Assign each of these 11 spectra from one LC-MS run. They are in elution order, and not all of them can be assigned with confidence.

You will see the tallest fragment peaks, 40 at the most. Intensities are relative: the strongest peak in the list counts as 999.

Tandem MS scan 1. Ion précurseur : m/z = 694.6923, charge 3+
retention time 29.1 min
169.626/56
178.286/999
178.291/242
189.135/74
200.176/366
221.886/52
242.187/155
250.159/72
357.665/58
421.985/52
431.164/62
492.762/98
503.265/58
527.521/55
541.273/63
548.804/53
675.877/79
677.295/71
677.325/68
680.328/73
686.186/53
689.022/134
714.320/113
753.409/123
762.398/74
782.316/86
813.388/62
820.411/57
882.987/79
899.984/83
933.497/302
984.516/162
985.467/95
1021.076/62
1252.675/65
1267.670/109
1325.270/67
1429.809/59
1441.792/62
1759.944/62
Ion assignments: 189.135 -> y_1+ +R(me) | 714.320 -> y_6+ | 357.665 -> y_6++ | 813.388 -> y_7+ +V | 985.467 -> y_9+ +AT | 984.516 -> b_10+ | 492.762 -> b_10++ | 753.409 -> b_15++ | 541.273 -> y_10-NH3++ | 675.877 -> b_14-H2O++ | 689.022 -> precursor-NH3+++
ID: RIEAVTGEGAIATVHADSDR(me)
Est. probability: 25%
Runners-up: RIEAVTGEGAIATVHAD(me)SDR - 5%; RIEAVTGEGAIATVHADSD(me)R - 5%
Observed mass: 2081.055 Da

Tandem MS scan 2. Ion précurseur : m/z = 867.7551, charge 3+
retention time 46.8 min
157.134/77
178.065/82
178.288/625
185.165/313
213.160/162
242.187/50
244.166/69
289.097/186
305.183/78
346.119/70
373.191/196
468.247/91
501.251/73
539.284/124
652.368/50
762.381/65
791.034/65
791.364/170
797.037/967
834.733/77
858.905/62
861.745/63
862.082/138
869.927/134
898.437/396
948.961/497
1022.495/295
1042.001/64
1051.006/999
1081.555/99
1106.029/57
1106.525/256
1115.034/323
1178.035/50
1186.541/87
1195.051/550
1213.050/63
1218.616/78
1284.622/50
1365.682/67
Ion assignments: 305.183 -> y_3+ +GTK | 468.247 -> y_4+ +Y | 539.284 -> y_5+ +A | 652.368 -> y_6+ +I | 1081.555 -> y_10+ | 1218.616 -> y_11+ +H | 1365.682 -> y_12+ +F | 762.381 -> y_14++ +GT | 869.927 -> y_16++ +SQ | 898.437 -> y_17++ +G | 948.961 -> y_18++ +T | 1022.495 -> y_19++ +F | 1051.006 -> y_20++ +G | 1115.034 -> y_21++ +Q | 1195.051 -> y_22++ +C(cam) | 797.037 -> y_22+++ | 834.733 -> y_23+++ +I | 213.160 -> b_2+ +VI | 373.191 -> b_3+ +C(cam) | 501.251 -> b_4+ +Q | 1042.001 -> y_20-H2O++ | 1106.029 -> y_21-H2O++ | 1106.525 -> y_21-NH3++ | 1186.541 -> y_22-NH3++ | 185.165 -> a_2+ | 861.745 -> precursor-H2O+++ | 862.082 -> precursor-NH3+++ | 289.097 -> internal C(cam)Q | 346.119 -> internal C(cam)QG
ID: VIC(cam)QGFTGSQGTFHSE(me)QAIAYGTK
Est. probability: 85%
Modifications: carbamidomethylation on C3 and methylation on E16 | Elemental formula: C114H173N31O37S | Observed mass: 2600.243 Da

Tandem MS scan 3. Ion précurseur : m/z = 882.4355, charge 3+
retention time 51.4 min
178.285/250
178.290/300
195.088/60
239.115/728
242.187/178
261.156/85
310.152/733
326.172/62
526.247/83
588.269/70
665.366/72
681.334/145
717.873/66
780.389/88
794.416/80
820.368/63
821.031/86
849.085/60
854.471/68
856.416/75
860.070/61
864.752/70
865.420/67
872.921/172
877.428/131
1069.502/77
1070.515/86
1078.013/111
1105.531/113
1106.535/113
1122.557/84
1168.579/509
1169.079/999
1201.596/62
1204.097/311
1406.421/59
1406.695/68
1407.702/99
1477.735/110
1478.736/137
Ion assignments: -
ID: no reliable match
Observed mass: 2644.285 Da

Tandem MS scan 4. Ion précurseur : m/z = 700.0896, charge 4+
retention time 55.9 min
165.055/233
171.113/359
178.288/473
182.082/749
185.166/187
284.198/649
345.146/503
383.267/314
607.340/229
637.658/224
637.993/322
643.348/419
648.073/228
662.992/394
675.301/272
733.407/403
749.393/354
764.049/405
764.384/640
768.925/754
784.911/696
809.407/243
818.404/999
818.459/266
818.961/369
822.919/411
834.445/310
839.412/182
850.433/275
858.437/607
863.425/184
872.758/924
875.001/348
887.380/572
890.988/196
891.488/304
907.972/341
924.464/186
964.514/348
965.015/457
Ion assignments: 182.082 -> y_1+ +Y | 345.146 -> y_2+ +Y | 637.658 -> y_16+++ | 675.301 -> b_6+ | 887.380 -> b_8+ +PD | 839.412 -> b_15++ | 924.464 -> b_17++ +VA | 764.049 -> b_21+++ | 818.404 -> b_22+++ +Y | 872.758 -> b_23+++ +Y | 637.993 -> y_16+++ isotope | 764.384 -> b_21+++ isotope
ID: LPYGDEPDPITHLQTVAPHHAYYY
Est. probability: 90%
Modifications: none | Elemental formula: C131H181N31O38 | Observed mass: 2796.329 Da | Cleavage: one end was not made by the enzyme

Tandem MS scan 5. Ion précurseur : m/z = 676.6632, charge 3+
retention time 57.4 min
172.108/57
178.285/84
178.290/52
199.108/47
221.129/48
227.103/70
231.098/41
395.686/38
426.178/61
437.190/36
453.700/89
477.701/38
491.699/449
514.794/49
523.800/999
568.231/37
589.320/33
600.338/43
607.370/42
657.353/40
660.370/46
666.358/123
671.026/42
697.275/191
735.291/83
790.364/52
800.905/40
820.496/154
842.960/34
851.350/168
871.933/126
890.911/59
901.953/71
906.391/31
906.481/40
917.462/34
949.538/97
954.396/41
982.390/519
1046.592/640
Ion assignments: 820.496 -> y_7+ | 949.538 -> y_8+ +E | 1046.592 -> y_9+ +P | 523.800 -> y_9++ | 589.320 -> y_10++ +M | 666.358 -> y_12++ +PG | 437.190 -> b_4+ | 568.231 -> b_5+ +M | 697.275 -> b_6+ +E | 851.350 -> b_8+ +PG | 426.178 -> b_8++ | 982.390 -> b_9+ +M | 491.699 -> b_9++ | 514.794 -> y_9-H2O++ | 657.353 -> y_12-H2O++ | 954.396 -> a_9+ | 199.108 -> internal EP-CO | 227.103 -> internal EP
ID: GNHQMEPGMPESFNVLLK
Est. probability: 90%
Modifications: none | Elemental formula: C88H138N24O27S2 | Observed mass: 2026.968 Da | Cleavage: one end was not made by the enzyme

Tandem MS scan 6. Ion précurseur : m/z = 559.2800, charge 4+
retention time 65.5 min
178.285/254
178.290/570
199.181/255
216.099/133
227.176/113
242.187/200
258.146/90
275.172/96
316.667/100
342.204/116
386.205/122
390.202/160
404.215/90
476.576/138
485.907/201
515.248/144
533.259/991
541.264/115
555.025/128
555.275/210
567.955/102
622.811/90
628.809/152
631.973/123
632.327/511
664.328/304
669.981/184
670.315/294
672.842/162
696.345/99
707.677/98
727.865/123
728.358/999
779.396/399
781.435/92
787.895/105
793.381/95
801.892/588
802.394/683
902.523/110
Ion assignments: 275.172 -> y_2+ +QK | 404.215 -> y_3+ +E | 533.259 -> y_4+ +E | 632.327 -> y_5+ +V | 316.667 -> y_5++ | 779.396 -> y_6+ +F | 390.202 -> y_6++ | 669.981 -> y_16+++ | 707.677 -> y_17+++ +L | 227.176 -> b_2+ +LL | 342.204 -> b_3+ +D | 555.275 -> b_9++ | 628.809 -> b_10++ +F | 664.328 -> b_11++ +A | 728.358 -> b_12++ +Q | 485.907 -> b_12+++ | 801.892 -> b_13++ +F | 567.955 -> b_14+++ +V | 258.146 -> y_2-NH3+ | 386.205 -> y_3-H2O+ | 515.248 -> y_4-H2O+ | 793.381 -> b_13-NH3++ | 199.181 -> a_2+ | 555.025 -> precursor-NH3++++ | 670.315 -> y_16+++ isotope | 802.394 -> b_13++ isotope
ID: LLDPN(deam)RFHDFAQFVEEQK
Est. probability: 90%
Modifications: deamidation on N5 | Elemental formula: C102H148N26O31 | Observed mass: 2233.091 Da

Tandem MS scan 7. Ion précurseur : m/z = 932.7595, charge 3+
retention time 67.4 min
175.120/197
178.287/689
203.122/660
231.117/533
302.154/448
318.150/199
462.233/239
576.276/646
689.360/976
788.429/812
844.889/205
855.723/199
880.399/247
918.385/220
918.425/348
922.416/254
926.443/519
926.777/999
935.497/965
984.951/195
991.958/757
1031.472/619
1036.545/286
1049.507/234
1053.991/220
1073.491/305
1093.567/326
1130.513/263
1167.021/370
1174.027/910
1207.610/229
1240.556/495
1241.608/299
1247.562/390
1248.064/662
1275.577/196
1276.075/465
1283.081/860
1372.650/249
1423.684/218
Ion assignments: 175.120 -> y_1+ +R | 1372.650 -> y_12+ | 1248.064 -> y_21++ | 231.117 -> b_2+ +MV | 302.154 -> b_3+ +A | 203.122 -> a_2+
ID: MVAFSNYFFDTTQGH(ox)SQINGC(cam)TVR
Est. probability: 30%
Observed mass: 2795.257 Da

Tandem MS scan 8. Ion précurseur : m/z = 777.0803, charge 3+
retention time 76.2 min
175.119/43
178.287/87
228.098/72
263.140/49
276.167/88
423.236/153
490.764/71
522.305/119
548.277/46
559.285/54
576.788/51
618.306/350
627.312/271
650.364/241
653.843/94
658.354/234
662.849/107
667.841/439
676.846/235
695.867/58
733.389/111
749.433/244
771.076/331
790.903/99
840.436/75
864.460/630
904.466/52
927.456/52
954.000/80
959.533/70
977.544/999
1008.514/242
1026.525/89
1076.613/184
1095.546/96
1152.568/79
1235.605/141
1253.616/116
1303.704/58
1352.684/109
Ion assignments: 175.119 -> y_1+ +R | 276.167 -> y_2+ +T | 423.236 -> y_3+ +F | 522.305 -> y_4+ +V | 650.364 -> y_5+ +Q | 749.433 -> y_6+ +V | 864.460 -> y_7+ +D | 977.544 -> y_8+ +I | 1076.613 -> y_9+ +V | 559.285 -> b_5+ | 658.354 -> b_6+ +V | 1008.514 -> b_10+ | 1095.546 -> b_11+ +S | 548.277 -> b_11++ | 1152.568 -> b_12+ +G | 576.788 -> b_12++ | 1253.616 -> b_13+ +T | 627.312 -> b_13++ | 1352.684 -> b_14+ +V | 676.846 -> b_14++ | 733.389 -> b_15++ +I | 790.903 -> b_16++ +D | 840.436 -> b_17++ +V | 904.466 -> b_18++ +Q | 954.000 -> b_19++ +V | 959.533 -> y_8-H2O+ | 1303.704 -> y_12-H2O+ | 1235.605 -> b_13-H2O+ | 618.306 -> b_13-H2O++ | 667.841 -> b_14-H2O++ | 771.076 -> precursor-H2O+++
ID: DSSLRVPN(-nh3)GVSGTVIDVQVFTR
Est. probability: 70%
Observed mass: 2328.219 Da

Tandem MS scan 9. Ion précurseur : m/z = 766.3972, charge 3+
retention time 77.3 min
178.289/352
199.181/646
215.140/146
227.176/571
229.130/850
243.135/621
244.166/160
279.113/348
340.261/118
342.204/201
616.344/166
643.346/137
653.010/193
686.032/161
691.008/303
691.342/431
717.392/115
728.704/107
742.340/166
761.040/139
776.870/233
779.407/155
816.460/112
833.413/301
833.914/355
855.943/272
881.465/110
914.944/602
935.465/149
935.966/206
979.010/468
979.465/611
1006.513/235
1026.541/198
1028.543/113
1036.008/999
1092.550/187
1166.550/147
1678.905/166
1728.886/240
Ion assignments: 1166.550 -> y_8+ | 776.870 -> y_11++ +EEK | 833.413 -> y_12++ +L | 914.944 -> y_13++ +Y | 979.465 -> y_14++ +E | 1036.008 -> y_15++ +L | 691.008 -> y_15+++ | 1092.550 -> y_16++ +L | 728.704 -> y_16+++ | 227.176 -> b_2+ +LL | 340.261 -> b_3+ +L | 199.181 -> a_2+ | 691.342 -> y_15+++ isotope | 833.914 -> y_12++ isotope
ID: LLLEYLEEKYE(me)E(me)HLYER
Est. probability: 10%
Runners-up: LLLEYLEEKYE(me)EHLYE(me)R - 10%; LLLEYLEEKYEE(me)HLYE(me)R - 10%
Observed mass: 2296.170 Da

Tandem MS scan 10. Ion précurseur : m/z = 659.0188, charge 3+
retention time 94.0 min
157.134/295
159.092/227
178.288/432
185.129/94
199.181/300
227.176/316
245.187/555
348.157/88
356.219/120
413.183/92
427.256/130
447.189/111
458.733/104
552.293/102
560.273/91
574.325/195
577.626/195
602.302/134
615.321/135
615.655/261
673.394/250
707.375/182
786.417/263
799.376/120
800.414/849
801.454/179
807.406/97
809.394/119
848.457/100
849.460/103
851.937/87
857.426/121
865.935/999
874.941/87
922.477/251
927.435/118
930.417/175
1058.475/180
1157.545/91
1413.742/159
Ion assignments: 245.187 -> y_2+ +IL | 874.941 -> y_15++ | 227.176 -> b_2+ +LL | 356.219 -> b_3+ +E | 427.256 -> b_4+ +A | 574.325 -> b_5+ +F | 673.394 -> b_6+ +V | 801.454 -> b_7+ +Q | 1413.742 -> b_13+ | 707.375 -> b_13++ | 800.414 -> b_14++ +W | 865.935 -> b_15++ +M | 922.477 -> b_16++ +I | 857.426 -> b_15-NH3++ | 199.181 -> a_2+ | 348.157 -> internal EAF | 413.183 -> internal PEW | 159.092 -> imm. W
ID: LLEAFVQSGNKPEWMIL
Est. probability: 99%
Modifications: none | Elemental formula: C92H143N21O25S | Observed mass: 1974.035 Da | Cleavage: one end was not made by the enzyme

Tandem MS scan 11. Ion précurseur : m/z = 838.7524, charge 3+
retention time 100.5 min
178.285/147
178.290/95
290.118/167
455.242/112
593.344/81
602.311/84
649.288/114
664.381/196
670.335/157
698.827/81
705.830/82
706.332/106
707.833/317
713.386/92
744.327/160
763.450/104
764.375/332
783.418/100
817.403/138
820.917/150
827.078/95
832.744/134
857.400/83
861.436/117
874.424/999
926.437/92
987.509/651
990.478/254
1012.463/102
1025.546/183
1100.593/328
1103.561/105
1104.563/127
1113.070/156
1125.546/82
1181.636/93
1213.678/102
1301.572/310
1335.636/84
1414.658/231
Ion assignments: 455.242 -> y_3+ +HLW | 602.311 -> y_4+ +F | 817.403 -> y_6+ +NT | 874.424 -> y_7+ +G | 987.509 -> y_8+ +L | 1100.593 -> y_9+ +I | 1213.678 -> y_10+ +I | 1113.070 -> y_20++ | 290.118 -> b_3+ +GMT | 744.327 -> b_7+ | 1301.572 -> b_13+ | 1414.658 -> b_14+ +I | 857.400 -> y_7-NH3+ | 1104.563 -> y_20-NH3++ | 832.744 -> precursor-H2O+++
ID: GMTPEEVEATGAQIILGNTFHLW
Est. probability: 90%
Modifications: none | Elemental formula: C113H172N28O35S | Observed mass: 2513.235 Da | Cleavage: one end was not made by the enzyme

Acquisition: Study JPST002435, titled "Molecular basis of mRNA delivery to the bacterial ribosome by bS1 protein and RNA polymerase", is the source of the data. The material is from Escherichia coli. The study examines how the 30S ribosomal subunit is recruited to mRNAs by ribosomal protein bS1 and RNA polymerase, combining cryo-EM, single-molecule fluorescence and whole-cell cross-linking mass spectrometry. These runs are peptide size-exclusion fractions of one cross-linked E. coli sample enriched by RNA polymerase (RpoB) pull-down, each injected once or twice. Digest: trypsin. MS/MS on Orbitrap Fusion Lumos, fragmentation by HCD.